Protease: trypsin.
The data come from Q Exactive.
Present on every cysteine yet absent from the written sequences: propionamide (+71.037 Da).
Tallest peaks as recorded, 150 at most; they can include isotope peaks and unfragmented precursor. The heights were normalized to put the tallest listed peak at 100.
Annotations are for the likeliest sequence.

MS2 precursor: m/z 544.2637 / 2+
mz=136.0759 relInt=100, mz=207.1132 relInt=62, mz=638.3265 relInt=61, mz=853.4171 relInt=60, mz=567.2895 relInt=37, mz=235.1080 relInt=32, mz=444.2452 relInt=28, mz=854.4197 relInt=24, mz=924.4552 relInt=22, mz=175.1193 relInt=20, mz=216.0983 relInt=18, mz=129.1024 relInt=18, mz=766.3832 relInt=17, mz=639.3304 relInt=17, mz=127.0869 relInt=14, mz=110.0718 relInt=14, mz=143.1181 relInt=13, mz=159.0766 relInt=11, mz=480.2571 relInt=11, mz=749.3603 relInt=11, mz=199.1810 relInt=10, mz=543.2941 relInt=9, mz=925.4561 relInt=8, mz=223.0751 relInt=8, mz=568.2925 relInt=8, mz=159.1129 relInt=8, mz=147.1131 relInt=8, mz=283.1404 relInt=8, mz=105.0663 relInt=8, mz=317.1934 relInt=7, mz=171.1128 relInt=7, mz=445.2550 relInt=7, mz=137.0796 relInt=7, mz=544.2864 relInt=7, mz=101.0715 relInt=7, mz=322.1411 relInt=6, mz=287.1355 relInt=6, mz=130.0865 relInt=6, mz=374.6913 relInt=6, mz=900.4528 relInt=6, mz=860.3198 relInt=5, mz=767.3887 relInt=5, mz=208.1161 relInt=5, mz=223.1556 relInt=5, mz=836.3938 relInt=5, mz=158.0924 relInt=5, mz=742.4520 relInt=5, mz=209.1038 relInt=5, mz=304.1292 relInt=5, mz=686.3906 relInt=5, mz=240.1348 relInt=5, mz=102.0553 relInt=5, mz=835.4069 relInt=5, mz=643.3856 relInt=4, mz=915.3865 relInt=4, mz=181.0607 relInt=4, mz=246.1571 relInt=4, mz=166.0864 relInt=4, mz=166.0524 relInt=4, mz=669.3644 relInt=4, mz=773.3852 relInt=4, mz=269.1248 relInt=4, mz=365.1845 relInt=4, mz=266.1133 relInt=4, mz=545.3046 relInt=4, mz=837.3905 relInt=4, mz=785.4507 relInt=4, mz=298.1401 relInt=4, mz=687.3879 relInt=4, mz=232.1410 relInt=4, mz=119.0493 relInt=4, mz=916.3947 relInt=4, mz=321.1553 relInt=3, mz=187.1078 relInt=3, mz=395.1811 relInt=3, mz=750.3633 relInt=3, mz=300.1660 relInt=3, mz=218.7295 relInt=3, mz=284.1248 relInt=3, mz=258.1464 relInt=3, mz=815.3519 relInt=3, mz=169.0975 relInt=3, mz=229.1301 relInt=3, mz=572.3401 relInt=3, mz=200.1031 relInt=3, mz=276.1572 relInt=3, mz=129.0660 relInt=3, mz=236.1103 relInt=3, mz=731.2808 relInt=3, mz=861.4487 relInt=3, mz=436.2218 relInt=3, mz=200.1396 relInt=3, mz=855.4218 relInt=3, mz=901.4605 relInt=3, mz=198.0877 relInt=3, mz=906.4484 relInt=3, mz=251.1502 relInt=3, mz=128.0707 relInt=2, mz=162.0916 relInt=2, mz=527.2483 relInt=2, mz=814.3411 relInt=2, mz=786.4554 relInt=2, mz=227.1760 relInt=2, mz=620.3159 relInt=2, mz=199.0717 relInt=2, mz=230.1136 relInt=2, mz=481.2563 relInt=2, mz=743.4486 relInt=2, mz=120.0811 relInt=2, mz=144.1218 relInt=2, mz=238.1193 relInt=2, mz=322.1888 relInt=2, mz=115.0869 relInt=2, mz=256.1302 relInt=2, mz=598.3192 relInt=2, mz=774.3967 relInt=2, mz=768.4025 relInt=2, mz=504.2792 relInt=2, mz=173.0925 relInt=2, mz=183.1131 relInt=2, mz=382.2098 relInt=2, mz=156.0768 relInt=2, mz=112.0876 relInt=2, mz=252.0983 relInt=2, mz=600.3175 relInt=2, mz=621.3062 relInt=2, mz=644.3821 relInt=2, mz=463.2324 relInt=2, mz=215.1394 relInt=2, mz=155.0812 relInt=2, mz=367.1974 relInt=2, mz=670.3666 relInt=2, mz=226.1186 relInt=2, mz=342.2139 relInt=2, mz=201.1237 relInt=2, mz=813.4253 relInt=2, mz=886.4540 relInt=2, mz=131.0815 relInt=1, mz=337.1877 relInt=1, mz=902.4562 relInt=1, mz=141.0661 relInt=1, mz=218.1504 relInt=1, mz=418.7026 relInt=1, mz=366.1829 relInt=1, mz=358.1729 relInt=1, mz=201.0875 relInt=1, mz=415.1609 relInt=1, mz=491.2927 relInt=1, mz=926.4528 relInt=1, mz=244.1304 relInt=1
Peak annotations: 101.0715 (imm. Q) | 112.0876 (imm. R-NH3) | 131.0815 (int. AS-CO) | 136.0759 (imm. Y) | 137.0796 (imm. Y isotope) | 141.0661 (int. AS-H2O) | 158.0924 (y1-NH3) | 159.0766 (int. AS) | 175.1193 (y1) | 198.0877 (int. SQ-H2O) | 200.1031 (int. QA) | 207.1132 (a2) | 208.1161 (a2 isotope) | 216.0983 (int. SQ) | 229.1301 (y2-NH3) | 235.1080 (b2) | 236.1103 (b2 isotope) | 246.1571 (y2) | 269.1248 (int. ASQ-H2O) | 287.1355 (int. ASQ) | 300.1660 (y3-NH3) | 304.1292 (b3-H2O) | 317.1934 (y3) | 322.1411 (b3) | 358.1729 (int. ASQA) | 374.6913 (y7-H2O++) | 418.7026 (y8-NH3++) | 463.2324 (y4-NH3) | 480.2571 (y4) | 481.2563 (y4 isotope) | 567.2895 (y5) | 568.2925 (y5 isotope) | 620.3159 (y6-H2O) | 621.3062 (y6-NH3) | 638.3265 (y6) | 639.3304 (y6 isotope) | 749.3603 (y7-NH3) | 750.3633 (y7-NH3 isotope) | 766.3832 (y7) | 767.3887 (y7 isotope) | 835.4069 (y8-H2O) | 836.3938 (y8-NH3) | 837.3905 (y8-NH3 isotope) | 853.4171 (y8) | 854.4197 (y8 isotope) | 855.4218 (y8 2nd isotope) | 906.4484 (y9-H2O) | 924.4552 (y9) | 925.4561 (y9 isotope) | 926.4528 (y9 2nd isotope)
Best hit: YASQASYAAR
Reliability: confident, 99%
Chemical formula: C47H70N14O16
Intensity explained: 61%
Observed mass: 1086.513 Da
Residues the ladder does not order: none